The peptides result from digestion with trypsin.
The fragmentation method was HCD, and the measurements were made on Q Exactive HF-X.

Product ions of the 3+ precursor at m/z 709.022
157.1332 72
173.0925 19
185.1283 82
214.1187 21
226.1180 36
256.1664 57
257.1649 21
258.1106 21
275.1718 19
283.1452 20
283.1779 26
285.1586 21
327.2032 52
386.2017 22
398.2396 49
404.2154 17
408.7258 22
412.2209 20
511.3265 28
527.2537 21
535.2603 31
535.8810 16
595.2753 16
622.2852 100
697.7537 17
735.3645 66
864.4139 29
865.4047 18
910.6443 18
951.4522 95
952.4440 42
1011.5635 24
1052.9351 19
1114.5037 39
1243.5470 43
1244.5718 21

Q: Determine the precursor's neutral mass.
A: 2124.044 Da, which is the difference m/z − 1.00728 multiplied by 3.

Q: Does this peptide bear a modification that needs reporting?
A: Modifications to report: none.

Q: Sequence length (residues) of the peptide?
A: A total of 20 residues.

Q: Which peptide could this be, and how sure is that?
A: ALAAALATAQEYSEISMEQK, very high

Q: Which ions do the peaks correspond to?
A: a2 157.1332; internal-AT 173.0925; b2 185.1283; internal-AAA 214.1187; b3 256.1664; internal-QE 258.1106; y2 275.1718; b4 327.2032; y3-H2O 386.2017; b5 398.2396; y3 404.2154; b6 511.3265; y4 535.2603; y5 622.2852; y6 735.3645; y7 864.4139; y8 951.4522; b11 1011.5635; y9 1114.5037; y10 1243.5470

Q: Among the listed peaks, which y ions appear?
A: y2, y3, y4, y5, y6, y7, y8, y9 and y10.

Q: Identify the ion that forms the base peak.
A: Assignment for m/z 622.2852: y5, i.e. the last 5 residues (SMEQK), charge 1+.

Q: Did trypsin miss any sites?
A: No missed cleavages.